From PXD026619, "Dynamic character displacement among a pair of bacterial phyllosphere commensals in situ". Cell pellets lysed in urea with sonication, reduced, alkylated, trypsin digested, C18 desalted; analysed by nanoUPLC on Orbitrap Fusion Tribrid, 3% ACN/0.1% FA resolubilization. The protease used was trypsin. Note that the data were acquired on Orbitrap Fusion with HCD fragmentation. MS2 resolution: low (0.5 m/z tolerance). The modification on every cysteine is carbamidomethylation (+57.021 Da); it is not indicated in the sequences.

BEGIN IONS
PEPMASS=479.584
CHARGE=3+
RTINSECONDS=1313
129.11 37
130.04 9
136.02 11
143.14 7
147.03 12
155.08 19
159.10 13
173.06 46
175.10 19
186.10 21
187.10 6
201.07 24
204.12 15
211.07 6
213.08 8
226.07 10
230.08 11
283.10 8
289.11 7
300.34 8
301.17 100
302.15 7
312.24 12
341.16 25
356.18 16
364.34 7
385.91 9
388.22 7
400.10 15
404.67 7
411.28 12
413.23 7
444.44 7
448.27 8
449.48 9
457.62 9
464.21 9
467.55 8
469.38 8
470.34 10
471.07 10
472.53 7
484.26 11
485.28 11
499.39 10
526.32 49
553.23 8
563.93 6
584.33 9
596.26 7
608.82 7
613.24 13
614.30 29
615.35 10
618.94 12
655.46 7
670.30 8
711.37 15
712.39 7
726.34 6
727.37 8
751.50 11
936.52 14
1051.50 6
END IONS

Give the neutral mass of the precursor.
Take the m/z, subtract 1.00728, multiply what remains by 3, and you get 1435.730 Da.

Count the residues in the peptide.
It has 14 residues.

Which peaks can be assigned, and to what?
129.11 (y1-H2O), 147.03 (y1), 173.06 (a2), 186.10 (y2-H2O), 201.07 (b2), 204.12 (y2), 230.08 (a3), 283.10 (y3-H2O), 301.17 (y3), 356.18 (y7(2+)), 400.10 (y4), 404.67 (y8-H2O(2+)), 499.39 (y5), 526.32 (y10(2+)), 596.26 (y6-H2O), 614.30 (y6), 615.35 (y6 iso1), 618.94 (y12(2+)), 711.37 (y7), 712.39 (y7 iso1), 726.34 (b7), 1051.50 (y10)

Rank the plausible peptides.
AEGKPQDPDVVPGK [99%]